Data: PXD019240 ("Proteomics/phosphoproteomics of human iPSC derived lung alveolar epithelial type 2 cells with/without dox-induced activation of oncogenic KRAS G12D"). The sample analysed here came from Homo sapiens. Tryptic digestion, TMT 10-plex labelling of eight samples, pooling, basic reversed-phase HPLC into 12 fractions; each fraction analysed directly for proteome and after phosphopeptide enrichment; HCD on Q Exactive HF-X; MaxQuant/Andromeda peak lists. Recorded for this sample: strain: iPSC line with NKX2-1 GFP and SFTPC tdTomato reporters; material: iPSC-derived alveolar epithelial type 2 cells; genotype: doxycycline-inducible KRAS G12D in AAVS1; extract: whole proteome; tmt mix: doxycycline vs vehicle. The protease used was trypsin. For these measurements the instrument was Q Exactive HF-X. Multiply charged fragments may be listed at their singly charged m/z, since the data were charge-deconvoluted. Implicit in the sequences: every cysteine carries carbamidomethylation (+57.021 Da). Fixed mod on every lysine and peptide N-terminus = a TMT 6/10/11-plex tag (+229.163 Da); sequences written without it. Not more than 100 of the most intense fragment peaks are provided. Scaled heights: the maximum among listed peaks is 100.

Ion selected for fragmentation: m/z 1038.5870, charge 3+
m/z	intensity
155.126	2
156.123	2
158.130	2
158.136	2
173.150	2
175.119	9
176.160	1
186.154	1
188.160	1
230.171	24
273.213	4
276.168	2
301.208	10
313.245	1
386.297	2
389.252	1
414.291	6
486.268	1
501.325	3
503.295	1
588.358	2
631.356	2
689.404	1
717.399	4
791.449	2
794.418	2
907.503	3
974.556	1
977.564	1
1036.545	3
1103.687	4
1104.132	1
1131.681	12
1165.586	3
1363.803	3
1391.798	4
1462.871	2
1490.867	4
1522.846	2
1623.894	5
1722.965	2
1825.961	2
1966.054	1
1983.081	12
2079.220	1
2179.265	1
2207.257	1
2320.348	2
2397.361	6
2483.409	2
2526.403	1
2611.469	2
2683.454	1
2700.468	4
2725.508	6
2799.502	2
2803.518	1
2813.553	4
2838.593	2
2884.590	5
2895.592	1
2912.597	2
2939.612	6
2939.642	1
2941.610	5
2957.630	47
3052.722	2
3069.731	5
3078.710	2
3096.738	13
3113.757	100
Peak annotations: 3113.757 (p), 230.171 (intact tag), 1131.681 (b7), 1983.081 (y14), 301.208 (b1), 175.119 (y1), 2725.508 (b18), 414.291 (b2), 2397.361 (y16), 1623.894 (y11), 2813.553 (y20), 2700.468 (y19), 1103.687 (a7), 1391.798 (b9), 273.213 (a1), 717.399 (b5), 1490.867 (b10), 907.503 (y7), 1036.545 (y8), 501.325 (b3), 1363.803 (a9), 1165.586 (y9), 2483.409 (b16), 2611.469 (b17), 1522.846 (y10), 1722.965 (y12), 794.418 (y6), 386.297 (a2), 2320.348 (b15), 631.356 (y5), 1462.871 (a10), 588.358 (b4), 2838.593 (b19), 276.168 (y2), 689.404 (a5), 2207.257 (b14), 1104.132 (b14^2+), 2526.403 (y17), 503.295 (y4), 1966.054 (y14-NH3), 389.252 (y3), 2683.454 (y19-NH3), 486.268 (y4-NH3), 2939.642 (b20), 2179.265 (a14)
Suggested sequence: ALSSEGKPYVTKEELYQNLTR
ID confidence: high
Modified residues: only the fixed ones; Chemical formula: C131[13C]12H232N31[15N]3O42; Mass error: +0.5 ppm; Cleavages seen: 18 of 20; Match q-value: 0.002; From protein: Spectrin alpha chain, non-erythrocytic 1 (SPTAN1, Q13813); Protein positions: 2415-2435; Taxon: Homo sapiens; Precursor neutral mass: 3112.739 Da; Stretches of unproven order: G6-K7, P8-Y9